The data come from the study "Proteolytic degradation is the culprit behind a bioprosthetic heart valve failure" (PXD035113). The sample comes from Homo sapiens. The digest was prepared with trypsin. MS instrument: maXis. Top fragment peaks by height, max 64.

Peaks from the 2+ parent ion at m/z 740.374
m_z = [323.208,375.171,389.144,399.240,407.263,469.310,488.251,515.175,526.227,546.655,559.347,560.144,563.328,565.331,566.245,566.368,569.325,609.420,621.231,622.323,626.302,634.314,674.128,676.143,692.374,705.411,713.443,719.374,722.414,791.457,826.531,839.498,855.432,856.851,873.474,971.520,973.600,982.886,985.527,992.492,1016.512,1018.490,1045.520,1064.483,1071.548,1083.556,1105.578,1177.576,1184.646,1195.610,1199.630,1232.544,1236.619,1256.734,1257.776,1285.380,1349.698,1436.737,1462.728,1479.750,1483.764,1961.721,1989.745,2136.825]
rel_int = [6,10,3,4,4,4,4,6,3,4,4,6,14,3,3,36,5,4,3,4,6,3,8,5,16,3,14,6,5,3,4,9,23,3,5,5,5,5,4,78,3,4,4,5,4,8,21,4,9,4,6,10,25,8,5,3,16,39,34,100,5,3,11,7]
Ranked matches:
#1 (carb)-SLMLHYEFLQR 65%
#2 anything else 35%
Precursor neutral mass: 1478.733 Da
Peak identities: 563.328 y4, 692.374 y5 +E, 855.432 y6 +Y, 992.492 y7 +H, 1105.578 y8 +L, 1236.619 y9 +M, 1349.698 y10 +L, 375.171 b3 +(carb)-SLM, 488.251 b4 +L, 1064.483 b8, 1177.576 b9 +L, 399.240 y3-17